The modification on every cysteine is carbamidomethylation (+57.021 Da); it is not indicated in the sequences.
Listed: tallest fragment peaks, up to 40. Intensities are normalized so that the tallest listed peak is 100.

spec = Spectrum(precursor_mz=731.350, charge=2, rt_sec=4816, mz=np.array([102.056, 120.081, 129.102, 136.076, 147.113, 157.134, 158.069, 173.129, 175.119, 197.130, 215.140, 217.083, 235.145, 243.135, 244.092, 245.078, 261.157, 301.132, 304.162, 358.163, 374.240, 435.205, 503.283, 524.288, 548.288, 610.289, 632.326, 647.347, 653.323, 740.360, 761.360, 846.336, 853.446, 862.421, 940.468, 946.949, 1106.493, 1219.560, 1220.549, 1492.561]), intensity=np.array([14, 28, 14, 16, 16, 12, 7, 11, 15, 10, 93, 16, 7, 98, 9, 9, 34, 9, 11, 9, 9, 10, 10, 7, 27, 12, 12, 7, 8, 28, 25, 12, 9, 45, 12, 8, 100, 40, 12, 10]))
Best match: ELLN[Deamidated]ETEEEINK
Confidence: 90%
Modified residues: deamidation on N4
Molecular formula: C61H100N14O27
Calculated mass: 1460.6882 Da
Share of listed intensity explained: 66%
Protein: Kinetochore protein NDC80 homolog (NDC80, O14777)
Order not fixed by the main ion series: E1-L2, N4-E5
Peaks accounted for: [(102.06, "a1"), (129.10, "y1-H2O"), (147.11, "y1"), (215.14, "a2"), (217.08, "int(N[Deamidated]E-CO)"), (243.14, "b2"), (245.08, "int(N[Deamidated]E)"), (261.16, "y2"), (358.16, "int(LN[Deamidated]E)"), (374.24, "y3"), (503.28, "y4"), (610.29, "y10++"), (632.33, "y5"), (761.36, "y6"), (862.42, "y7"), (1106.49, "y9"), (1219.56, "y10")]

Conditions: Taxonomy: Homo sapiens. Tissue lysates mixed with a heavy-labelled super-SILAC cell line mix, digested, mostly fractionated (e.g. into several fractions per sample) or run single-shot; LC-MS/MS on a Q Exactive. Recorded for this sample: material: cell line. Proteins were subjected to digestion with trypsin. Fragmentation | HCD.